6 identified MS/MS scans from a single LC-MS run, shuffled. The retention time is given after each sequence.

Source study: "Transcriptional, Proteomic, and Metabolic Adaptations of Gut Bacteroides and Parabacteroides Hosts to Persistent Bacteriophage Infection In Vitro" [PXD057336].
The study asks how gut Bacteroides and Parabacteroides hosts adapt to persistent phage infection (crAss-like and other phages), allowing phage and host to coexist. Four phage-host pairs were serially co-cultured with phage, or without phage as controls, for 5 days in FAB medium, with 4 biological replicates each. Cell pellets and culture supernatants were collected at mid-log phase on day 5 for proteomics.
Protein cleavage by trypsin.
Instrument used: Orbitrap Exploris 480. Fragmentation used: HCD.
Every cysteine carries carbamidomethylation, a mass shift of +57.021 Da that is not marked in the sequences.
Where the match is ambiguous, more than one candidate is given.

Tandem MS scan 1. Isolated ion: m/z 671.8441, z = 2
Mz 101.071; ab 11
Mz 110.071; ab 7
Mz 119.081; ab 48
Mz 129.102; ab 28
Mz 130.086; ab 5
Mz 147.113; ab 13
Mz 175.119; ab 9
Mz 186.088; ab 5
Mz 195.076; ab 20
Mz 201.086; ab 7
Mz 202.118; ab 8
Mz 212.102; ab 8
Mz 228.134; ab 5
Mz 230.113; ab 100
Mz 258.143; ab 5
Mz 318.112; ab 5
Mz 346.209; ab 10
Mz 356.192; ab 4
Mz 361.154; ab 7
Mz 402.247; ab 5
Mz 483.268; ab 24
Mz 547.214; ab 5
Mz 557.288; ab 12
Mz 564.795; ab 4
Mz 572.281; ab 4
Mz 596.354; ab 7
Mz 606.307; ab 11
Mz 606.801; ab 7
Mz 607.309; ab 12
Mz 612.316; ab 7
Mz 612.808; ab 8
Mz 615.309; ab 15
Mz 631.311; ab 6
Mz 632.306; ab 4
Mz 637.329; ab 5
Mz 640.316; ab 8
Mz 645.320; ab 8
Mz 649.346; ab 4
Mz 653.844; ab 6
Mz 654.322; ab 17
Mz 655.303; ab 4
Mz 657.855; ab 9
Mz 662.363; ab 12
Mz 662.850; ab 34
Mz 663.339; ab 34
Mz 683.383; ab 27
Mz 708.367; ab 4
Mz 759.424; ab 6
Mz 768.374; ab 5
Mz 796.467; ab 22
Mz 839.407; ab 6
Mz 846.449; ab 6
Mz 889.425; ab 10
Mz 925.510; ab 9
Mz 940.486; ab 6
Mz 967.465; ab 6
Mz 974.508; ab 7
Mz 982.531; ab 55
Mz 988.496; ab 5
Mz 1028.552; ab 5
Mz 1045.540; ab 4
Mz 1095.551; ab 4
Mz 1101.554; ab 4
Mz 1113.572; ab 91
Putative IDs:
- TQMGEISIHAQK (prob. 99%)
Ion assignments: y1 = 147.113, y3 = 346.209, y4 = 483.268, y5 = 596.354, y6 = 683.383, y7 = 796.467, y8 = 925.510, y9 = 982.531, y10 = 1113.572, y10 2+ = 557.288, b2 = 230.113, b3 = 361.154, b5 = 547.214, y1-H2O = 129.102, y1-NH3 = 130.086, y2-NH3 = 258.143, y11-H2O 2+ = 612.316, y11-NH3 2+ = 612.808, b2-H2O = 212.102, a2 = 202.118, int MGE = 318.112, Q immonium = 101.071, H immonium = 110.071
RT (min): 44.0

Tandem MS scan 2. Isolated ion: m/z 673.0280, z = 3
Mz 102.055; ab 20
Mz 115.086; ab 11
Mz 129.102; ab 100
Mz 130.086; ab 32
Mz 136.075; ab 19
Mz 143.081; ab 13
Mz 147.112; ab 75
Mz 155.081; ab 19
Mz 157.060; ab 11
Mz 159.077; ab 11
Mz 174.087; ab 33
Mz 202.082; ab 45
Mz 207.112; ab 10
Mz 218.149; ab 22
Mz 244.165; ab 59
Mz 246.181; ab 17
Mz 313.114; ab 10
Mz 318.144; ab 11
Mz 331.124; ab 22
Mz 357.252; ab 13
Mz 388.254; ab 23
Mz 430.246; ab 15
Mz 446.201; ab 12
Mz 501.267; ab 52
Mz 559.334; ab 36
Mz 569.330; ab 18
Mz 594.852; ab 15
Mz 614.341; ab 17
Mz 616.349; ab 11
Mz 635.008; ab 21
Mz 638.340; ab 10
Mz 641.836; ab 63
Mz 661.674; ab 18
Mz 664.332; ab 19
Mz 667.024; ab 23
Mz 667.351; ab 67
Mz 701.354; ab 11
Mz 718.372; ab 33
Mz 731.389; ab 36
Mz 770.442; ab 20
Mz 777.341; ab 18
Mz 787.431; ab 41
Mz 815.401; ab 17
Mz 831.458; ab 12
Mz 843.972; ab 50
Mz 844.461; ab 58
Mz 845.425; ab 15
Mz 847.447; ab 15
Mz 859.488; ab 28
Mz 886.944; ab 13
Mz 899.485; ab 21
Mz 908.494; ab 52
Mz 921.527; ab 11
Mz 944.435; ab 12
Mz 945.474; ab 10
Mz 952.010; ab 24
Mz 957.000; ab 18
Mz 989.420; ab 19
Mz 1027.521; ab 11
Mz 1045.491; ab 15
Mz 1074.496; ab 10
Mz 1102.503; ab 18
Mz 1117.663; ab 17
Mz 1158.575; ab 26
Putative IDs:
- NSELSARGETIKDLDAAVK (prob. 90%)
Ion assignments: y1 = 147.112, y2 = 246.181, y4 = 388.254, y7 = 731.389, y8 = 859.488, y8 2+ = 430.246, y15 2+ = 787.431, y16 2+ = 843.972, y17 2+ = 908.494, y18 2+ = 952.010, y18 3+ = 635.008, b2 = 202.082, b3 = 331.124, b8 = 815.401, b9 = 944.435, b10 = 1045.491, b11 = 1158.575, b13 2+ = 701.354, y1-H2O = 129.102, y1-NH3 = 130.086, y17-H2O 2+ = 899.485, b3-H2O = 313.114, a2 = 174.087, parent-H2O 3+ = 667.024, parent-NH3 3+ = 667.351, int AA-CO = 115.086, int AA = 143.081, int SA = 159.077, E immonium = 102.055
RT (min): 53.9

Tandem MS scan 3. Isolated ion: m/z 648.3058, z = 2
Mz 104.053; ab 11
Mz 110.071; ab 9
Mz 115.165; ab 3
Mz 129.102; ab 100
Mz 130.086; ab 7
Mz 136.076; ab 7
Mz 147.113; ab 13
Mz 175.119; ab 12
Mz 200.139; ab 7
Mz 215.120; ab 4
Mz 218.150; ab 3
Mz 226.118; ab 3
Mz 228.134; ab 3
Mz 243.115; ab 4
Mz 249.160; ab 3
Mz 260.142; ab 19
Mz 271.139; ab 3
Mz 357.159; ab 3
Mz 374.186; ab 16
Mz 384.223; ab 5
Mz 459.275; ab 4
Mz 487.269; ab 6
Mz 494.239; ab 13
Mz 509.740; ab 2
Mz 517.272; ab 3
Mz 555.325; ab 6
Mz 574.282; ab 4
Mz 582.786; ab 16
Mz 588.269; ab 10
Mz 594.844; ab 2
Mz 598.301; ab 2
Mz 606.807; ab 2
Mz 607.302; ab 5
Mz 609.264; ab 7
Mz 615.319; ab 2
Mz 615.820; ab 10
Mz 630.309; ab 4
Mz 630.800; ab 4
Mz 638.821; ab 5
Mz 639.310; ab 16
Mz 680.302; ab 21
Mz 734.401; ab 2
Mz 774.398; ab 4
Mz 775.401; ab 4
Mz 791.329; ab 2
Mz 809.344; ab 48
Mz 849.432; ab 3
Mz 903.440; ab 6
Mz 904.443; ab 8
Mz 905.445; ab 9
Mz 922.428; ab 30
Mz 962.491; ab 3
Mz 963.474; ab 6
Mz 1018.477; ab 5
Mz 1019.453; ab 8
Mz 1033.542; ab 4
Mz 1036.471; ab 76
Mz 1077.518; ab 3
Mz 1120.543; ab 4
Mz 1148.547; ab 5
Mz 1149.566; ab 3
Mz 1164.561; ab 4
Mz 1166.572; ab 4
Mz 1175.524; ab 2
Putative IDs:
- MKNIEADTSMR (prob. 99%)
Ion assignments: y1 = 175.119, y4 = 494.239, y5 = 609.264, y6 = 680.302, y7 = 809.344, y8 = 922.428, y9 = 1036.471, y10 = 1164.561, y10 2+ = 582.786, b2 = 260.142, b3 = 374.186, b4 = 487.269, y7-H2O = 791.329, y9-NH3 = 1019.453, b2-NH3 = 243.115, b3-NH3 = 357.159, b5-H2O = 598.301, a4 = 459.275, int NI-CO = 200.139, int NI = 228.134, M immonium = 104.053
RT (min): 39.4

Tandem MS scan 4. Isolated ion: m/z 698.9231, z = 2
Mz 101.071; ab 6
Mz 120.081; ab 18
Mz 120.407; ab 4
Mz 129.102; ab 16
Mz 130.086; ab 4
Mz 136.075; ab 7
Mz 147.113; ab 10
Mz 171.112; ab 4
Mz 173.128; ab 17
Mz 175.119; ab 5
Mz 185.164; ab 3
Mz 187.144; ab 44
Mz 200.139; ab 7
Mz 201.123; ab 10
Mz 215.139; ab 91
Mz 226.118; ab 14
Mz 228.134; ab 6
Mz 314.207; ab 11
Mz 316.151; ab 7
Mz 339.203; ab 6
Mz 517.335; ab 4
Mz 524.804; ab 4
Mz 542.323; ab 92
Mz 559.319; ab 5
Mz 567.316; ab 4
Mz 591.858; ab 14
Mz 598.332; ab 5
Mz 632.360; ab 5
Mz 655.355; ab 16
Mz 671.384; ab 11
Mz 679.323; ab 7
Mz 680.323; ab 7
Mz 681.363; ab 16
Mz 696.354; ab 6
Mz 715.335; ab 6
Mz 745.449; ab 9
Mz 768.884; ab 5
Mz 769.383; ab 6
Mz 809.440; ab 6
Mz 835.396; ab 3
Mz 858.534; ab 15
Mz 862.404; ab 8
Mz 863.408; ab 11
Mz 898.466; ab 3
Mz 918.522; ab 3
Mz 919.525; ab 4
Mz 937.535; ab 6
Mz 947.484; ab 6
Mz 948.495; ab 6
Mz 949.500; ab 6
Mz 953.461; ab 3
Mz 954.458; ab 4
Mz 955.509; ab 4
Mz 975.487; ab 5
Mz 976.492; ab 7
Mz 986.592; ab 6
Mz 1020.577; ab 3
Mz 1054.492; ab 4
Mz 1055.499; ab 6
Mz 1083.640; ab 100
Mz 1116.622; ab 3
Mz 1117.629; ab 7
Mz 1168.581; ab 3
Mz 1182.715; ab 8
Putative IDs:
- TLVPQIIDELKK (prob. 99%)
Ion assignments: y1 = 147.113, y4 = 517.335, y5 = 632.360, y6 = 745.449, y7 = 858.534, y8 = 986.592, y9 = 1083.640, y9 2+ = 542.323, y10 = 1182.715, y10 2+ = 591.858, b2 = 215.139, b3 = 314.207, y1-H2O = 129.102, y1-NH3 = 130.086, a2 = 187.144, int PQ = 226.118, int PQI = 339.203, int PQIID = 567.316, int PQIIDE = 696.354, Q immonium = 101.071
Further peaks fit a co-eluting peptide: SDRENIFIPTSGSNVTLLK, charge 3, m/z 697.71; its peaks: b6 = 715.335, b7 = 862.404, y9 = 918.522, b8 = 975.487, y11 = 1116.622
RT (min): 77.5

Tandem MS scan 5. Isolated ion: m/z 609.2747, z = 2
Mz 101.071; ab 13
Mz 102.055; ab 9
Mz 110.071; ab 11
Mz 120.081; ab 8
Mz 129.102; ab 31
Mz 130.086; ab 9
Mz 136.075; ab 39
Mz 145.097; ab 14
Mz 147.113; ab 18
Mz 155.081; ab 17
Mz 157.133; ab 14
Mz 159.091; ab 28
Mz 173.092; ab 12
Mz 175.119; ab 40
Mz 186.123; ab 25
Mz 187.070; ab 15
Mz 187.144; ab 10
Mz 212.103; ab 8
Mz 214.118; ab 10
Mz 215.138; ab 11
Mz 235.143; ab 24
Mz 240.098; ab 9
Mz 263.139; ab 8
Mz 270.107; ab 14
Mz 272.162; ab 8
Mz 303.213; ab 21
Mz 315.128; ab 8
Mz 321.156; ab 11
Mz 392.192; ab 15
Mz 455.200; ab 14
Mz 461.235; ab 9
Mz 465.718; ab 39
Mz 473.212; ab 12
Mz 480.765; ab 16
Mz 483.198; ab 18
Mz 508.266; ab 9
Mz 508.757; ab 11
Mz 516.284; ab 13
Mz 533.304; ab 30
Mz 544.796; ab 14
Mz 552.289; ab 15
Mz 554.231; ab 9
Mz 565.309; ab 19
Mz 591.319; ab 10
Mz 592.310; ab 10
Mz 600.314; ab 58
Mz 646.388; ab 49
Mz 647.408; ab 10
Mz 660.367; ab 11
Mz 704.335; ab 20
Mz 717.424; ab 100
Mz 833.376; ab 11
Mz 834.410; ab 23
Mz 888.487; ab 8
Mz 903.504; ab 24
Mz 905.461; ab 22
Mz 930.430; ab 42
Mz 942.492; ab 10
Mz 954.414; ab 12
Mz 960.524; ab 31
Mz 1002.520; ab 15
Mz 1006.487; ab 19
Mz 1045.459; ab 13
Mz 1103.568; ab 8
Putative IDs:
- ATDPEGWAQDK (prob. 99%)
Ion assignments: y1 = 147.113, y4 = 461.235, y6 = 704.335, y7 = 833.376, y8 = 930.430, y8 2+ = 465.718, y9 = 1045.459, b2 = 173.092, y1-H2O = 129.102, y1-NH3 = 130.086, b2-H2O = 155.081, b3-H2O = 270.107, a2 = 145.097, Q immonium = 101.071, E immonium = 102.055, W immonium = 159.091
Further peaks fit a co-eluting peptide: EGAGWALTEKR, charge 2, m/z 609.32; its peaks: y1 = 175.119, b2 = 187.070, y2 = 303.213, b4 = 315.128, y4 = 533.304, y5 = 646.388, y6 = 717.424, y7 = 903.504, y8 = 960.524
RT (min): 45.8

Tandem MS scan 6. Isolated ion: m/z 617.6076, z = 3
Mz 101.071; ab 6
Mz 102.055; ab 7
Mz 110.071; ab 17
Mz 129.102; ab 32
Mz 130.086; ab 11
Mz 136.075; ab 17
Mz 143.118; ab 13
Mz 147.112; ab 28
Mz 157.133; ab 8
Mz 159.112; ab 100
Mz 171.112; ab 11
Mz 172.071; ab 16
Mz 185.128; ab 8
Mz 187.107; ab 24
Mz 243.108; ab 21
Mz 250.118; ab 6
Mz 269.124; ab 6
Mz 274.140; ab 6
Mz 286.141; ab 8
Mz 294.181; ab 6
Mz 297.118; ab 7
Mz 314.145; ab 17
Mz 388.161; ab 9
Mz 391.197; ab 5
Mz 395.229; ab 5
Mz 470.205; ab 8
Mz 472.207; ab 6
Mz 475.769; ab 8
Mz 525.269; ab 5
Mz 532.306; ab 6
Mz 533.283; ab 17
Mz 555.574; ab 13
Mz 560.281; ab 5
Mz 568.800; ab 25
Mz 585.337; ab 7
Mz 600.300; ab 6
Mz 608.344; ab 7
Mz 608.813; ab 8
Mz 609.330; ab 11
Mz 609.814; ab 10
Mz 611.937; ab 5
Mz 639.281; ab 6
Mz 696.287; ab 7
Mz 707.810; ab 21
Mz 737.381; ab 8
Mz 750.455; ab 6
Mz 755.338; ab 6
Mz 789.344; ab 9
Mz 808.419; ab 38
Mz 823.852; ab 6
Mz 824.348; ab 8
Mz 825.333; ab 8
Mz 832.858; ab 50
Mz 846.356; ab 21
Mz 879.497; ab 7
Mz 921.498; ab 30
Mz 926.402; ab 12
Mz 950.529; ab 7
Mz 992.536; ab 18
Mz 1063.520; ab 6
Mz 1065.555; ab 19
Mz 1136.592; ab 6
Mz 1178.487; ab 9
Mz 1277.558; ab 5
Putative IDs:
- SVSYHVDHGNGLDCYK (prob. 99%)
Ion assignments: y1 = 147.112, y3 = 470.205, y6 = 755.338, y8 = 926.402, y10 = 1178.487, y11 = 1277.558, y11 2+ = 639.281, y12 2+ = 707.810, y13 2+ = 789.344, y14 2+ = 832.858, y14 3+ = 555.574, b2 = 187.107, b3 = 274.140, y1-H2O = 129.102, y1-NH3 = 130.086, y14-H2O 2+ = 823.852, y14-NH3 2+ = 824.348, a2 = 159.112, parent-NH3 3+ = 611.937, int GN = 172.071, int SYH = 388.161, H immonium = 110.071, Y immonium = 136.075
Further peaks fit a co-eluting peptide: VADAENKITFK, charge 2, m/z 618.33; its peaks: b2 = 171.112, b3 = 286.141, y2 = 294.181, y3 = 395.229, y6 = 750.455, y7 = 879.497, y8 = 950.529, y9 = 1065.555, y10 = 1136.592
RT (min): 43.4